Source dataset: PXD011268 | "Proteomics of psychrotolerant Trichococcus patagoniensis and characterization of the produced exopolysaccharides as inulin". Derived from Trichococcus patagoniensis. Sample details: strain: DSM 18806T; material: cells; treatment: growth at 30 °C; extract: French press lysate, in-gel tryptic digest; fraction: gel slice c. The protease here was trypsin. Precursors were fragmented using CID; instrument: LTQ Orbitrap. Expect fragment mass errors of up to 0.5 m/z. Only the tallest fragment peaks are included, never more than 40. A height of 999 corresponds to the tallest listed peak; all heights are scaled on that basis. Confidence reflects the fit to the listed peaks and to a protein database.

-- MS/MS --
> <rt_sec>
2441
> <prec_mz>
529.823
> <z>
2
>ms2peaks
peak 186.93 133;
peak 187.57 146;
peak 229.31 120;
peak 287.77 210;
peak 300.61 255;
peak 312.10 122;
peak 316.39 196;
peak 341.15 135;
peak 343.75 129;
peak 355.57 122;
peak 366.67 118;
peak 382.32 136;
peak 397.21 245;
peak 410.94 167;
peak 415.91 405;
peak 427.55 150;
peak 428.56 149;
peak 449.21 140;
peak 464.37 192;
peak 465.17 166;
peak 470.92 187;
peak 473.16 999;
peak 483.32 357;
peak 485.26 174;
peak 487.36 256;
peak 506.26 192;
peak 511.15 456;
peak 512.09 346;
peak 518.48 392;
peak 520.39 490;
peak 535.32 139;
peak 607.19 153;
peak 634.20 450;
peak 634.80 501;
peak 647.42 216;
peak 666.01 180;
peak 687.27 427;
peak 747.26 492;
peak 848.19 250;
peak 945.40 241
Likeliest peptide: IPTIVAAFAR
Confidence: 0.99
Modified residues: none
Calculated mass: 1057.6284 Da
Bonds covered: 5 of 9
Protein: Citrate synthase (C8U37_101224, A0A2T5IRC6)
Location: 128-137
Species: Trichococcus patagoniensis
Order not fixed by the main ion series: A6-R10
Peak identities: [(473.16, "y(9)(2+)"), (747.26, "y(7)"), (520.39, "precursor-H2O(2+)"), (634.20, "y(6)"), (848.19, "y(8)"), (397.21, "a(4)"), (945.40, "y(9)"), (464.37, "y(9)-H2O(2+) or y(4)"), (506.26, "b(5)-H2O"), (535.32, "y(5)"), (312.10, "b(3)")]